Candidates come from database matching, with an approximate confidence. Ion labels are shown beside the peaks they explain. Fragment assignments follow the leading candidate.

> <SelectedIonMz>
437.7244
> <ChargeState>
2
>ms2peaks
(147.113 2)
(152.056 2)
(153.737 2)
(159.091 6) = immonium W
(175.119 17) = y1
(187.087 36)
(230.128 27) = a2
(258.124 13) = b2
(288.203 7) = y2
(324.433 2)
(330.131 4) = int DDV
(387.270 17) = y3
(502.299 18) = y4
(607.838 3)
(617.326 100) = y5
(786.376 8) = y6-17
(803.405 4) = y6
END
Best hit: AWDDVIR
Certainty: very strong, 99%
Modifications: none; Chemical formula: C39H59N11O12; Precursor mass error: -0.3 ppm; Intensity explained: 83%; Backbone bonds with an ion: 6 of 6; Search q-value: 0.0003; Order not fixed by the main ion series: none

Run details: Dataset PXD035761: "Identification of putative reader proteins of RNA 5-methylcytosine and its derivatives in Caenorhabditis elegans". organism=Caenorhabditis elegans. Recorded for this sample: material: whole worm lysate, RNA bait pulldown; time: gravid adult; medium: NGM plates with E. coli HB101. Cleaved with trypsin. Instrument = Q Exactive. These are deconvoluted peaks, so an ion of higher charge, the precursor included, can appear at its 1+ m/z.